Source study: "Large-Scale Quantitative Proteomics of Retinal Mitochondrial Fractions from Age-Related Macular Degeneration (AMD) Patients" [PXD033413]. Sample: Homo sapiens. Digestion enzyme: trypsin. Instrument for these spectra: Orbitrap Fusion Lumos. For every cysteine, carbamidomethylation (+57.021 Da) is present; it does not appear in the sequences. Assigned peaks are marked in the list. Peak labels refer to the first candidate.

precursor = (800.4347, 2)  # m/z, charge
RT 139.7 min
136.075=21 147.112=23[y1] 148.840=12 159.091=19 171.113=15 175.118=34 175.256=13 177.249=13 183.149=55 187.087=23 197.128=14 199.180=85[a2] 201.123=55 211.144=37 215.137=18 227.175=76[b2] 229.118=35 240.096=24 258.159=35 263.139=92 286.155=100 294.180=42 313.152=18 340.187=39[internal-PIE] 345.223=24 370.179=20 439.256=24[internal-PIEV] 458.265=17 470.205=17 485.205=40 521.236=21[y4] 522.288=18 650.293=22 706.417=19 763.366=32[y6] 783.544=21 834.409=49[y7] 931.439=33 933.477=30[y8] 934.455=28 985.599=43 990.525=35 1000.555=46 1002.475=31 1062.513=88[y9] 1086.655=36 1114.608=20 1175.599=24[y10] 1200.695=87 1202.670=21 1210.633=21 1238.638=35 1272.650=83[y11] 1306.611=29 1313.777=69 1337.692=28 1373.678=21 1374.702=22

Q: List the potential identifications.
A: ILTPIEVAIEDMQK (prob. 0.99)

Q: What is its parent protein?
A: Dedicator of cytokinesis protein 7 (DOCK7, Q96N67), residues 1989 to 2002.

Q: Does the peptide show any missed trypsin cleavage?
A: Missed sites: 0.

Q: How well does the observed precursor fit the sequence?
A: m/z calculated: 800.4367. Resulting error: -2.6 ppm.

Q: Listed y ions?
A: y1, y4, y6, y7, y8, y9, y10 and y11.